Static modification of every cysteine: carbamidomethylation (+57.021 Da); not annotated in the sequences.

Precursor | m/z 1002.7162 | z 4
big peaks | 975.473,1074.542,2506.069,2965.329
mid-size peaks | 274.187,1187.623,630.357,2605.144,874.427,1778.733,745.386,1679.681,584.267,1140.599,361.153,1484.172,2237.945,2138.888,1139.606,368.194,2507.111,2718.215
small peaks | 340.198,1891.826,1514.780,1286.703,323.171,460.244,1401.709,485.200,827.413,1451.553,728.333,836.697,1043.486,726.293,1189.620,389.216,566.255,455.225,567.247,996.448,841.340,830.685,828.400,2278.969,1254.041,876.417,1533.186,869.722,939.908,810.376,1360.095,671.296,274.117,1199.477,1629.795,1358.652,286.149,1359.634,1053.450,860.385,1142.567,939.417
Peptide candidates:
- TDPNGVSCIVPMCTHVDQTEHDLDVIVTEN(deam)GLADVR, probability 90%
Chemical formula: C166H267N47O62S3
Monoisotopic mass: 4006.8347 Da
Error: +0.3 ppm
Backbone bonds with an ion: 16 of 35
Neutral mass: 4006.836 Da
Fragment matches:
975.473 → y9
1074.542 → y10
2965.329 → y26
274.187 → y2
1187.623 → y11
630.357 → y6
874.427 → y8
745.386 → y7
584.267 → b6
361.153 → int(SCI)
368.194 → int(PNGV)
1514.780 → y14
1286.703 → y12
460.244 → y4
1401.709 → y13
485.200 → b5
1043.486 → b10
389.216 → y3
566.255 → b6-H2O
455.225 → int(PNGVS)
567.247 → b6-NH3
869.722 → b23(3+)
671.296 → b7

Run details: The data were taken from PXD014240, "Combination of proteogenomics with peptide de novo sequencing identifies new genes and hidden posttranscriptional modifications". The sample material stems from Sordaria macrospora. Sample conditions: strain: R19027 (wild type); genotype: wild type; genome: PRJNA391581; material: mycelium; time: 7 days; medium: BMM liquid medium; method: trypsin digestion, pH 8. Digestion was done with trypsin.